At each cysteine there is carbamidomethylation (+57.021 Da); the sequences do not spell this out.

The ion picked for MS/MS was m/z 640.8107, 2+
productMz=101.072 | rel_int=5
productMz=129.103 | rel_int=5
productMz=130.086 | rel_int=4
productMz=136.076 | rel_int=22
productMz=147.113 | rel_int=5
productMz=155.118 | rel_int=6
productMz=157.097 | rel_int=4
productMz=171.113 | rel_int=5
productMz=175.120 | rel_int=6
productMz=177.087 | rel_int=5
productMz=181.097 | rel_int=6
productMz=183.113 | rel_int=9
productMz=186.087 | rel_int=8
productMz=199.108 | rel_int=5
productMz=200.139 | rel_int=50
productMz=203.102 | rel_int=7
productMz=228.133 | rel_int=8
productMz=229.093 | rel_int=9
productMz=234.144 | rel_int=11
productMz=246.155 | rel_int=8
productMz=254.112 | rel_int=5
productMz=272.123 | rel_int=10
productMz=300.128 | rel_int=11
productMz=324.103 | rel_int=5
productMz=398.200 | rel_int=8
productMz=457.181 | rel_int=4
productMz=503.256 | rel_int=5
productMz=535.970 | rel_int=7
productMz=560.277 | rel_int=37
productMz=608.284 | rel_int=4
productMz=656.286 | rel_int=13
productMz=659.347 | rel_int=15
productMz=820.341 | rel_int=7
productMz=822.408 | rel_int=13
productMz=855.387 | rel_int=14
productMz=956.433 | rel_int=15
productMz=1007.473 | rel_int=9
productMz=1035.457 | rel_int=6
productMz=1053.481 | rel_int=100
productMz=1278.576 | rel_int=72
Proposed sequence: NLPTAQGYSDSK, probability 0.99
Mods: none
Elemental formula: C54H85N15O21
Calculated mass: 1279.6044 Da
Mass error: +1.9 ppm
Intensity explained: 52%
Cleavages seen: 6 of 11
Neutral mass: 1279.607 Da
Order not shown by the fragments: N1-L2, A5-Q6, G7-D10
Annotated peaks: 101.07 = immonium Q; 129.10 = y1-H2O; 130.09 = y1-NH3; 136.08 = immonium Y; 147.11 = y1; 171.11 = internal PT-CO; 181.10 = internal PT-H2O; 186.09 = internal QG; 199.11 = internal PT; 200.14 = a2; 228.13 = b2; 234.14 = y2; 398.20 = internal PTAQ; 656.29 = y6; 855.39 = y8; 956.43 = y9; 1053.48 = y10

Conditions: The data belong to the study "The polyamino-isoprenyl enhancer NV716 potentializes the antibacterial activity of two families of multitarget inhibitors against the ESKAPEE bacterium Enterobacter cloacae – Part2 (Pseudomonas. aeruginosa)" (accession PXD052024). Organism: Pseudomonas aeruginosa BWHPSA046. Sample details: strain: PAO1; material: total cell lysate; extract: streptavidin enrichment of desthiobiotin-clicked proteins. Digestion was done with trypsin. Spectra from Q Exactive Plus. Where isotope peaks gave a fragment's charge, it was converted to its singly charged m/z.